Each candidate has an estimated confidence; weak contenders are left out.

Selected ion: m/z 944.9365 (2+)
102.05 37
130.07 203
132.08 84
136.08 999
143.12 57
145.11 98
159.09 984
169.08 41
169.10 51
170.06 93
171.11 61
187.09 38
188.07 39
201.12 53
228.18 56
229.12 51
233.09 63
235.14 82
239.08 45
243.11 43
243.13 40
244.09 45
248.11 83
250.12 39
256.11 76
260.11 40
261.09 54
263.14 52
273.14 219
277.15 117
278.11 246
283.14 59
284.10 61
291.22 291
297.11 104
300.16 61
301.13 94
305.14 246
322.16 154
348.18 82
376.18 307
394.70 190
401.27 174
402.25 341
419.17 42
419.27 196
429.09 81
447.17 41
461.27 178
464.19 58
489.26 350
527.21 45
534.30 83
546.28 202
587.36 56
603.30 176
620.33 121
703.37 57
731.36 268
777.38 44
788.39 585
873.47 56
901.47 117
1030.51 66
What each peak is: [(297.11, "y2 +YD"), (305.14, "b1 +(+144.10)-C(+57.02)"), (376.18, "b2 +A"), (489.26, "b3 +L"), (546.28, "b4 +G"), (603.30, "b5 +G"), (731.36, "b6 +Q"), (788.39, "b7 +G"), (901.47, "b8 +L"), (1030.51, "b9 +E"), (277.15, "a1"), (348.18, "a2"), (461.27, "a3"), (703.37, "a6"), (873.47, "a8"), (143.12, "internal LG-CO"), (171.11, "internal LG"), (201.12, "internal EV-CO"), (229.12, "internal EV"), (235.14, "internal VY-CO"), (243.11, "internal GGQ"), (243.13, "internal LE"), (250.12, "internal YN-CO"), (263.14, "internal VY"), (273.14, "internal NW-CO"), (278.11, "internal YN"), (300.16, "internal GLE"), (301.13, "internal NW"), (464.19, "internal YNW"), (102.05, "imm E"), (136.08, "imm Y"), (159.09, "imm W")]
Possible peptides:
#1 (+144.10)-C(+57.02)ALGGQGLEVYNWYD (secure)
Mods: an iTRAQ 4-plex tag on the N-terminus and carbamidomethylation on C1 | Calculated mass: 1887.8583 Da | Protein: tRNA (34-2'-O)-methyltransferase regulator WDR6 (WDR6, Q9NNW5) | Neutral mass: 1887.858 Da | Order not shown by the fragments: V10-W13, Y14-D15

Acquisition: organism=Homo sapiens. Experimental condition: strain: HCT116; material: cells; health: colorectal cancer; itraq mix: metastatic clone (116, 117) vs non-metastatic parent clone (114, 115). Enzyme used for proteolysis: trypsin. Instrument for these spectra: LTQ Orbitrap Velos.